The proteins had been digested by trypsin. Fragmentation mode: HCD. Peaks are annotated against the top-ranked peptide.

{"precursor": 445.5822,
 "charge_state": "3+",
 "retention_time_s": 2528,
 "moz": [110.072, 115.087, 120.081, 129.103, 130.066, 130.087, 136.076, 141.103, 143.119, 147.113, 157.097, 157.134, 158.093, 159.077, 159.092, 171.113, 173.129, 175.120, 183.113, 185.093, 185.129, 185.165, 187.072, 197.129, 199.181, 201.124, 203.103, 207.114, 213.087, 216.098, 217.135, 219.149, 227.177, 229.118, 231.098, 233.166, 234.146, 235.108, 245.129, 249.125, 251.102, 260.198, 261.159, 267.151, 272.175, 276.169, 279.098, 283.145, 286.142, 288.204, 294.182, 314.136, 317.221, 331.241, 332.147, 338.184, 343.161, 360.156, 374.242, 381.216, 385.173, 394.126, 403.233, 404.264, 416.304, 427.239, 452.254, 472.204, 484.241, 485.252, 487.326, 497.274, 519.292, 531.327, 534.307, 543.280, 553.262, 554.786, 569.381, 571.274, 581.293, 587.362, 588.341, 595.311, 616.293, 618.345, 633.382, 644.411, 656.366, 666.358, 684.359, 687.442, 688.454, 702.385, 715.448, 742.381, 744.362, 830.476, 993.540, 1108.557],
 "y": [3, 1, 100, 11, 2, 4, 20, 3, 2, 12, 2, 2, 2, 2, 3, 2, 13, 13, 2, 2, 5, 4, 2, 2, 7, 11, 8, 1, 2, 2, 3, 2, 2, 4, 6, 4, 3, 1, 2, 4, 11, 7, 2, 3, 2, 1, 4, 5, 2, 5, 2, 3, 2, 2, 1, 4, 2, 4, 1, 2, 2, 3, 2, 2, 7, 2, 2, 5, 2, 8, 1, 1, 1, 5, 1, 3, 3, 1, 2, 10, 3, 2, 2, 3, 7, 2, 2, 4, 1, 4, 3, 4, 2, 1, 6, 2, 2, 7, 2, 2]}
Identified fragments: immonium Y at 136.076 | y1 at 147.113 | y1-H2O at 129.103 | y7 at 830.476 | a2 at 199.181 | y3 at 416.304 | y6 at 715.448 | y4 at 531.327 | y1-NH3 at 130.087 | y5 at 644.411 | y8 at 993.540 | y9 at 1108.557 | b2 at 227.177 | y8++ at 497.274 | y9++ at 554.786
ID: ILDYDALDLRK (0.98)
Mods: none | Formula: C60H99N15O19 | Monoisotopic mass: 1333.7242 Da | Bond coverage: 8 of 10 | Residues whose order the peaks leave open: L9-R10